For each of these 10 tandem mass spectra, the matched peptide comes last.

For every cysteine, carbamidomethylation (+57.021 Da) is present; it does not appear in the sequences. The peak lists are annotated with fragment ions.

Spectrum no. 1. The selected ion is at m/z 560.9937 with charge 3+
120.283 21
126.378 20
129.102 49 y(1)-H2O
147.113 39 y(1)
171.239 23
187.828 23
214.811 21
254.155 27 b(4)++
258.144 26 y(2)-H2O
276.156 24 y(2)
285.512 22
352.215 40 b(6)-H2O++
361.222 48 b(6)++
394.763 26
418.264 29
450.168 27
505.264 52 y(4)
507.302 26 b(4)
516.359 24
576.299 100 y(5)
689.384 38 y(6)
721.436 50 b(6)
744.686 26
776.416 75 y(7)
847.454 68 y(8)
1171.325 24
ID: KLQHLTIASLATQEK
Probability: 0.99

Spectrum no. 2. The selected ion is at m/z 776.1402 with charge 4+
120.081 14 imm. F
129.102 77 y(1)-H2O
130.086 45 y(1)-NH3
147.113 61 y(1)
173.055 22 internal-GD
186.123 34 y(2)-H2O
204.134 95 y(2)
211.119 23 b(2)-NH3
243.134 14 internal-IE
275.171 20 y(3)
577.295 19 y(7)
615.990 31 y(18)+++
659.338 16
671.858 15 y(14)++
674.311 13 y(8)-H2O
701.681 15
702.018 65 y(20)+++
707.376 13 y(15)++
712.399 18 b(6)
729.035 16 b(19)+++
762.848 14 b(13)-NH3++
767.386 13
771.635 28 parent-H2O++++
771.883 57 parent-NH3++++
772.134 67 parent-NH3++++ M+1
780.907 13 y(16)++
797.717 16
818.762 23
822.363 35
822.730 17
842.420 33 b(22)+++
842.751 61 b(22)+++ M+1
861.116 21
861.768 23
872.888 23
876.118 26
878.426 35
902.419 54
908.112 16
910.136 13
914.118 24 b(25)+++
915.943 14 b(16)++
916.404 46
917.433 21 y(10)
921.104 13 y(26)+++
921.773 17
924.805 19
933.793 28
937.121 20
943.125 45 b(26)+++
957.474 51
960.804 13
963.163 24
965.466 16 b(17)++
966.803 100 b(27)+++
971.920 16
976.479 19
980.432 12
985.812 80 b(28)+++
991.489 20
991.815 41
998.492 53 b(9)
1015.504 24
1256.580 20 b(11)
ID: ARIELENGDEEERFAAVVRPQDGASSAGK
Probability: 0.99

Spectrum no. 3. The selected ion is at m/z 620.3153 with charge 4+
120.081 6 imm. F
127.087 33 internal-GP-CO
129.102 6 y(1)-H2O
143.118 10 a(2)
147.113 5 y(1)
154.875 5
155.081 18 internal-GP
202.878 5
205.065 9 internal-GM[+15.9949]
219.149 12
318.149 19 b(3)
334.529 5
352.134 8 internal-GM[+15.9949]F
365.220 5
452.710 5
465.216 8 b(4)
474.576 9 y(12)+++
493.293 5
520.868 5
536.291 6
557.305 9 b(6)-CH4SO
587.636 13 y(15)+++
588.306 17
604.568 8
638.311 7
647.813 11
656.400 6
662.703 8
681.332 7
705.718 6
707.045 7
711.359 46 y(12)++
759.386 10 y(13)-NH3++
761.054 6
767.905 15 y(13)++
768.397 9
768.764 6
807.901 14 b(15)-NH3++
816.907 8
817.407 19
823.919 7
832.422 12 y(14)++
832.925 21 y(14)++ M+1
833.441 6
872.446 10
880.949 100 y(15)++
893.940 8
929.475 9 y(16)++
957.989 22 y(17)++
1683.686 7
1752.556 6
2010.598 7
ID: LGM[+15.9949]FVGPPELPTGYRARTQEDK
Probability: 0.90

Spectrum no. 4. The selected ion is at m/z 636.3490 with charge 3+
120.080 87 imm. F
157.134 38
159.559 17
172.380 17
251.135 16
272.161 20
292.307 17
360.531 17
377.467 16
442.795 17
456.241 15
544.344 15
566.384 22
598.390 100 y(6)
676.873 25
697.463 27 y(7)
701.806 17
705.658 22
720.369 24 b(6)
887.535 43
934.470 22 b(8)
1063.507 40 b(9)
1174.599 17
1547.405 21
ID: FDRTTVVDEFVPALGLK
Probability: 0.90

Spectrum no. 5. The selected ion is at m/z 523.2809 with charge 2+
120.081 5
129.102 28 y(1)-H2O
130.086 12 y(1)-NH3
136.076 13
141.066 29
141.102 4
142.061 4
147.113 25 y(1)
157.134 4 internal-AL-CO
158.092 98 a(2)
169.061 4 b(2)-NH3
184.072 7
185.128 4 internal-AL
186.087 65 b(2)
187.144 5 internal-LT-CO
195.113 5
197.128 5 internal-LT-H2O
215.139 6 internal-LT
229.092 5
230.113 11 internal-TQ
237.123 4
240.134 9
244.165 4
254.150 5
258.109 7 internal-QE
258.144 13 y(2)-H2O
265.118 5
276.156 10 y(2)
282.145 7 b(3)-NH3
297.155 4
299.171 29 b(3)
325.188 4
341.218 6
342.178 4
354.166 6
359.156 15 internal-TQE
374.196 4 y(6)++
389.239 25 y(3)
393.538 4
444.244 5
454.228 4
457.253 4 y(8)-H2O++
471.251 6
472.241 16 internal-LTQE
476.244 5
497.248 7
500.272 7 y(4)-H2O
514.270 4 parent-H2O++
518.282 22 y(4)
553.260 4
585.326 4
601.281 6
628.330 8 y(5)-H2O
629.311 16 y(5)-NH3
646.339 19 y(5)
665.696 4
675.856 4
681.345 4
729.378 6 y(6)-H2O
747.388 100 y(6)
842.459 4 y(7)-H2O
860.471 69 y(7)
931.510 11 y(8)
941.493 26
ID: NALTQELEK
Probability: 0.99

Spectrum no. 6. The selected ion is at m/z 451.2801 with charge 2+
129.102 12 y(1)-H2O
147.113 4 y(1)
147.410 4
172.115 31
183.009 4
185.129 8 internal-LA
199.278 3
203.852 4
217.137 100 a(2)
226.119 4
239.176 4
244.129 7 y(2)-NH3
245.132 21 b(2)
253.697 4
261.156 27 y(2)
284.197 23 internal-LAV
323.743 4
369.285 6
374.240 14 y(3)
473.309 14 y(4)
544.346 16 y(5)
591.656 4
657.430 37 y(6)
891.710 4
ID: MILAVINK
Probability: 0.99

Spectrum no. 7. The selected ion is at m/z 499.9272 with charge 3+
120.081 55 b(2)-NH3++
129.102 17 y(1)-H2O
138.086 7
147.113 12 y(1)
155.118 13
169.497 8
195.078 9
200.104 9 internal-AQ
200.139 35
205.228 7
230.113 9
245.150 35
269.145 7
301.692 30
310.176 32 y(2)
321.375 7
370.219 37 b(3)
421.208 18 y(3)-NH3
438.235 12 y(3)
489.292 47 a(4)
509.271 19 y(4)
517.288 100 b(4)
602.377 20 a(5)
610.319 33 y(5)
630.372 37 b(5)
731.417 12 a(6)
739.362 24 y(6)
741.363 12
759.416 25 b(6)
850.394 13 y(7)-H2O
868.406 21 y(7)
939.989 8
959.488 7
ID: VRNFLEETAQYK
Probability: 0.99

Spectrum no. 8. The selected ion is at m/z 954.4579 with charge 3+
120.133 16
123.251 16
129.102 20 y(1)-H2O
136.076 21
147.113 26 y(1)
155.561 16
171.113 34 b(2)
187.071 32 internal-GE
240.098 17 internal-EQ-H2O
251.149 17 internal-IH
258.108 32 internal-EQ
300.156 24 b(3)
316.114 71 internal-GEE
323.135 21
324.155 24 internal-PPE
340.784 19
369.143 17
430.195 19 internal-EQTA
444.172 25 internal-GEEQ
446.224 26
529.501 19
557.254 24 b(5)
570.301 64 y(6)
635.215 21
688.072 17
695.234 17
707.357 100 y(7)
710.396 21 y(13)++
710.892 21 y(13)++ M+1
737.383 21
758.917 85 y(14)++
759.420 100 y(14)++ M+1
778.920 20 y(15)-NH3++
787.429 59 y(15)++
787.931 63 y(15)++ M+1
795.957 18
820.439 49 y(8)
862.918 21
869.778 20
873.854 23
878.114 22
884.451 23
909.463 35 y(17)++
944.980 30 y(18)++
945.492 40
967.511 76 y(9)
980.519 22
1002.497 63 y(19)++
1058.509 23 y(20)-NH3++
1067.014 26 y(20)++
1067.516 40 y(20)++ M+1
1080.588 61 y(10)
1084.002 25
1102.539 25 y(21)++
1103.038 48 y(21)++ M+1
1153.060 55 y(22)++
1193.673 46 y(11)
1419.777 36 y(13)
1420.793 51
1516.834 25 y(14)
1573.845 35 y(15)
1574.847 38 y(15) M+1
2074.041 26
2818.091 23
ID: IGEEQTAEDAEDGPPELLFIHGGHTAK
Probability: 0.99

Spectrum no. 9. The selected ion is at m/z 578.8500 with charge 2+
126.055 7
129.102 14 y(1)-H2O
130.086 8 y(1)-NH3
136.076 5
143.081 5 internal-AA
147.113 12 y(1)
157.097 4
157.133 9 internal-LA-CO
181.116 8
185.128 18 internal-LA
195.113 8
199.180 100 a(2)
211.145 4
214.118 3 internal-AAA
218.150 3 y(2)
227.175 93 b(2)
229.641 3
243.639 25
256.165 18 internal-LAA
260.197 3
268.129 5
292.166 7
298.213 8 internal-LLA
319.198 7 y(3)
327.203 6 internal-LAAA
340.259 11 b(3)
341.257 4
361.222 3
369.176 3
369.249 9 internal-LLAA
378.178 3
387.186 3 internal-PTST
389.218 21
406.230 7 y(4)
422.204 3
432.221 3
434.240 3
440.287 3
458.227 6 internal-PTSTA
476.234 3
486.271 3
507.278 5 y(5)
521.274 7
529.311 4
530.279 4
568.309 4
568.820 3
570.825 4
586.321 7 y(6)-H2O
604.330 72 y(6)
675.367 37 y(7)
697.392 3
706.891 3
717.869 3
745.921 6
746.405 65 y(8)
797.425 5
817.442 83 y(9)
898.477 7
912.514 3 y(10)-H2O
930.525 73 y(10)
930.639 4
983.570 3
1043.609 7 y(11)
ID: ILLAAAPTSTAK
Probability: 0.99

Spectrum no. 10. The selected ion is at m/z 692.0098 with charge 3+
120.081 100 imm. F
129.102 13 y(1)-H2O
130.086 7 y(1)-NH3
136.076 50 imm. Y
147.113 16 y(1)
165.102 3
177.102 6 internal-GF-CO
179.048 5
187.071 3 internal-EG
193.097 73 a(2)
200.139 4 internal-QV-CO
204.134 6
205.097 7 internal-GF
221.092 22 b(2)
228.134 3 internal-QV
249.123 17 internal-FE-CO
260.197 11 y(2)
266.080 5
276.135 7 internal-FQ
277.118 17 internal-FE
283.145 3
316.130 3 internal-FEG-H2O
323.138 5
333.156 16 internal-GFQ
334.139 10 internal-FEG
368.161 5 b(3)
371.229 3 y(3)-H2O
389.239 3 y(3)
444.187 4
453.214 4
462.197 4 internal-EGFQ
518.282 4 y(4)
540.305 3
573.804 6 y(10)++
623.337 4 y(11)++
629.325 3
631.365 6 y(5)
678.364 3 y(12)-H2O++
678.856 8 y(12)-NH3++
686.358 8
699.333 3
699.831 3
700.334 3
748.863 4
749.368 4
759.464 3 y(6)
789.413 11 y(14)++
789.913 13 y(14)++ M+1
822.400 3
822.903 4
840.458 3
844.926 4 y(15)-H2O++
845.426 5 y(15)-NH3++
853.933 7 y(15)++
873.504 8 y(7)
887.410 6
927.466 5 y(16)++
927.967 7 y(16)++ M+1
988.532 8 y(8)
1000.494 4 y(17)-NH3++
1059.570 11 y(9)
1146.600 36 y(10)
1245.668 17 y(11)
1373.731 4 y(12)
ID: GYFEGFQVSADNKLEEIK
Probability: 0.99

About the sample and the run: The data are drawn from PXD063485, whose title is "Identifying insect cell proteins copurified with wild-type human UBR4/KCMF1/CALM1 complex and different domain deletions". The sample was prepared from Trichoplusia ni. The sample: strain: High Five cells; material: purified recombinant human UBR4/KCMF1/CALM1 complex with copurified insect proteins; extract: HisTrap affinity and size-exclusion purification. Protein digestion was performed with trypsin. The spectra come from Orbitrap Exploris 480, and fragmentation was by HCD.